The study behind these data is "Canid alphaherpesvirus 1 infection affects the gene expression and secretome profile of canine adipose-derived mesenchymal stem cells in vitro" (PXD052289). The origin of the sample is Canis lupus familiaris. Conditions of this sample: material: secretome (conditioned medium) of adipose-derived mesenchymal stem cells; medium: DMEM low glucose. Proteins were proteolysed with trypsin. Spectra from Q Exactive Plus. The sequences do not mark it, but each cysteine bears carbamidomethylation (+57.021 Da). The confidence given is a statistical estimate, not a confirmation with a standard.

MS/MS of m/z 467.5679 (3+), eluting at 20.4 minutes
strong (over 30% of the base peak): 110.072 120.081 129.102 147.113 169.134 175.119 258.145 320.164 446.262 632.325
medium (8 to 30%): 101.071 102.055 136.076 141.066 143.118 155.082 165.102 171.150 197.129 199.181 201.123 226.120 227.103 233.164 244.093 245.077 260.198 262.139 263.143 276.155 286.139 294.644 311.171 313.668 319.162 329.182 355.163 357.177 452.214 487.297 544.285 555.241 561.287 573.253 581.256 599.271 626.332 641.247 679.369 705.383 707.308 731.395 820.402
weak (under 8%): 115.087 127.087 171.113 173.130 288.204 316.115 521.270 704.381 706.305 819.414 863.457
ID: EKDEAPVADGLEK
Conf.: very high
Modified residues: none; Chemical formula: C59H97N15O24; Monoisotopic mass: 1399.6831 Da; Intensity explained: 42%; Cleavages seen: 8 of 12; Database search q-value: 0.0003; Measured neutral mass: 1399.682 Da; Order not shown by the fragments: E1-K2, D3-A5, G10-L11
Assignments: 147.113 (y1+) | 276.155 (y2+) | 446.262 (y4+) | 561.287 (y5+) | 632.325 (y6+) | 731.395 (y7+) | 258.145 (b2+) | 573.253 (b5+) | 129.102 (y1-H2O+) | 355.163 (b3-H2O+) | 555.241 (b5-H2O+) | 102.055 (a1+) | 244.093 (int. ADG) | 286.139 (int. VAD) | 316.115 (int. DEA) | 357.177 (int. ADGL)